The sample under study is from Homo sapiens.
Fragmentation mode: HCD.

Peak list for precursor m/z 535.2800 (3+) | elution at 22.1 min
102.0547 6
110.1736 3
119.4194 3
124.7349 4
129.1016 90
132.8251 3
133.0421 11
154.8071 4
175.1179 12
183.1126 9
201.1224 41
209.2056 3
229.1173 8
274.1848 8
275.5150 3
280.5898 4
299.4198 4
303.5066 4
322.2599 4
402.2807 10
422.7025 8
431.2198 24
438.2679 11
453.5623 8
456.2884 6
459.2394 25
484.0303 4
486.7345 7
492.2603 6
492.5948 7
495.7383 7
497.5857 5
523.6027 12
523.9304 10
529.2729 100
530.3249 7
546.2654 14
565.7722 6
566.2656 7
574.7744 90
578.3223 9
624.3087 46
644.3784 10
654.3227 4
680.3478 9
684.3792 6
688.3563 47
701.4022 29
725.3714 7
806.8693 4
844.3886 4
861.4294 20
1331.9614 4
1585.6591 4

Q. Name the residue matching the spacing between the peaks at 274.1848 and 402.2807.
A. The match is lysine (K): gap 128.0959, residue mass 128.0950.

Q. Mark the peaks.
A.
y1: 175.1179
y2: 274.1848
y3: 402.2807
y5: 644.3784
y6: 701.4022
y7: 861.4294
y7^2: 431.2198
y8^2: 495.7383
y9^2: 546.2654
y10^2: 574.7744
y11^2: 624.3087
y12^2: 688.3563
y12^3: 459.2394
y13^3: 492.2603
b2: 229.1173
y6-NH3: 684.3792
y7-NH3^2: 422.7025
y8-H2O^2: 486.7345
y10-H2O^2: 565.7722
y10-NH3^2: 566.2656
b4-H2O: 438.2679
a1: 102.0547
a2: 201.1224
parent-H2O^3: 529.2729
C(cam) immonium: 133.0421
y13^3 M+1: 492.5948

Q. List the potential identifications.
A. EVKVGTEC(+57.02)GNQKVR
How sure: high, 99%
Competing matches: none found